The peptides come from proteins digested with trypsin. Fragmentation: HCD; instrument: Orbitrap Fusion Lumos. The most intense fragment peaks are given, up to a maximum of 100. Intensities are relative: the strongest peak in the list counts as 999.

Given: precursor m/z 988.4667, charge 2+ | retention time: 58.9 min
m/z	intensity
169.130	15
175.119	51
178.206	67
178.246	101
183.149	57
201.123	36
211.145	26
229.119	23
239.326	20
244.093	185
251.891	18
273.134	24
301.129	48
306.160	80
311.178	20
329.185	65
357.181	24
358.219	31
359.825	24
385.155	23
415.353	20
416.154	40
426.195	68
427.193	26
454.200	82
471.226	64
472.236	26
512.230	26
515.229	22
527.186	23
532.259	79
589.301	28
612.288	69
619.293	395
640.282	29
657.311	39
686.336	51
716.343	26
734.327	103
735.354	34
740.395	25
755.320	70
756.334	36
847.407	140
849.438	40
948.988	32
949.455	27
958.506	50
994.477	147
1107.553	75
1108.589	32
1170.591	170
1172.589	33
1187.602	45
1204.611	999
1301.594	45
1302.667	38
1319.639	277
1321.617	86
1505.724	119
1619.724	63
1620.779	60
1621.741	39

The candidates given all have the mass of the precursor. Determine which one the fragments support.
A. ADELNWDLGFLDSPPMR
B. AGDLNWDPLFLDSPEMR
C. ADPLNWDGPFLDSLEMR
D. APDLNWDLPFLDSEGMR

AGDLNWDPLFLDSPEMR, option B. Matched b and y ions: 2 for A, 15 for B, 3 for C and 2 for D.

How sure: secure
Fragment matches: y1 +R = 175.119, y2 +M = 306.160, y4 +PE = 532.259, y5 +S = 619.293, y6 +D = 734.327, y7 +L = 847.407, y8 +F = 994.477, y9 +L = 1107.553, y10 +P = 1204.611, y11 +D = 1319.639, y12 +W = 1505.724, b3 +AGD = 244.093, b4 +L = 357.181, b5 +N = 471.226, b6 +W = 657.311, y4-NH3 = 515.229, y10-NH3 = 1187.602, b5-NH3 = 454.200, b6-NH3 = 640.282, b7-NH3 = 755.320, a4 = 329.185, int. PL-CO = 183.149, int. PL = 211.145, int. DL = 229.119